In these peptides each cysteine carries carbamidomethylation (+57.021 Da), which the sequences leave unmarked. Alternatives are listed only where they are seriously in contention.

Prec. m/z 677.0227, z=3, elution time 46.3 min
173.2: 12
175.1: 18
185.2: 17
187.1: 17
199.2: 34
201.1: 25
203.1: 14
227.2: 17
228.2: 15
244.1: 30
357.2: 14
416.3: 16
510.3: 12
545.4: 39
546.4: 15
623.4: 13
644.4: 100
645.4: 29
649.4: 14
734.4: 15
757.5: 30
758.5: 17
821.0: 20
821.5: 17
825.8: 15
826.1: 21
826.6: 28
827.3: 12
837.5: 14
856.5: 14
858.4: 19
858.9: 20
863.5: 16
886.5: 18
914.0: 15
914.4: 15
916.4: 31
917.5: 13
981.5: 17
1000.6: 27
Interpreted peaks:
175.1 → y1
416.3 → y3
545.4 → y4
644.4 → y5
757.5 → y6
886.5 → y7
1000.6 → y8
201.1 → b2
916.4 → b8
173.2 → a2
546.4 → y4 M+1
645.4 → y5 M+1
758.5 → y6 M+1
917.5 → b8 M+1
Ranked matches:
#1 LSTEEQEVLNEIVEIQR, near certain, 99%
Chemical formula: C86H145N23O33; Mass error: +4.3 ppm; Bond coverage: 9 of 16; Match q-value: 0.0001; Protein match: Probable translation initiation factor IF-2 (infB, A9A2Z7); Location: 569-585; Organism: Nitrosopumilus maritimus; Residues the ladder does not order: L1-S2, T3-V8, I15-Q16

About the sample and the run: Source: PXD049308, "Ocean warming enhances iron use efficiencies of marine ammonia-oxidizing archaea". Species: Nitrosopumilus maritimus SCM1. Sample details: strain: SCM1; material: whole cells; medium: trace metal clean medium with 1 mM ammonia. The proteins underwent trypsin digestion. Source instrument: Orbitrap Fusion. Fragment m/z values are accurate only to about 0.5.